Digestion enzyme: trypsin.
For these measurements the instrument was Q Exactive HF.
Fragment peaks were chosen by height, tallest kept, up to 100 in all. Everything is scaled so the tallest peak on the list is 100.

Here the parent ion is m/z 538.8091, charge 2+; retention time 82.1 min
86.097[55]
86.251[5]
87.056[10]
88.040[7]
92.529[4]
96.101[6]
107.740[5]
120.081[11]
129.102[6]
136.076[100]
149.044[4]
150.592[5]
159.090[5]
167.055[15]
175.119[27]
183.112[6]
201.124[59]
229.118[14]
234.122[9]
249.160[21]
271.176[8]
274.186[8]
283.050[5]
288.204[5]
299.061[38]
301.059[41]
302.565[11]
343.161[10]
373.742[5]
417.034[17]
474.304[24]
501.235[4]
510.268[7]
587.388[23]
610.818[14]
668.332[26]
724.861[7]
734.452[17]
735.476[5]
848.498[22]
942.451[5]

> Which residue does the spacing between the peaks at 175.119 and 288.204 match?
The step is 113.085; leucine or isoleucine (L/I) has residue mass 113.084 and matches it.

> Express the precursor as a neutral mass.
The expression (m/z − 1.00728) × 2 evaluates to 1075.604 Da.

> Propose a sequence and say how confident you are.
DLNFLSVIR
Est. probability: 99%
Other contenders: none

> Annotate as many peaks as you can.
a2 at 201.124, immonium L/I at 86.097, y1 at 175.119, y4 at 474.304, y5 at 587.388, y7 at 848.498, y6 at 734.452, b2 at 229.118, immonium F at 120.081, b3 at 343.161, immonium N at 87.056, y2-NH3 at 271.176, a1 at 88.040, y2 at 288.204

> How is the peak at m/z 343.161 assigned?
m/z 343.161 is identified as b3, representing the first 3 residues (DLN), charge 1+.

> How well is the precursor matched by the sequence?
Computed m/z 538.8086, giving +1.0 ppm error.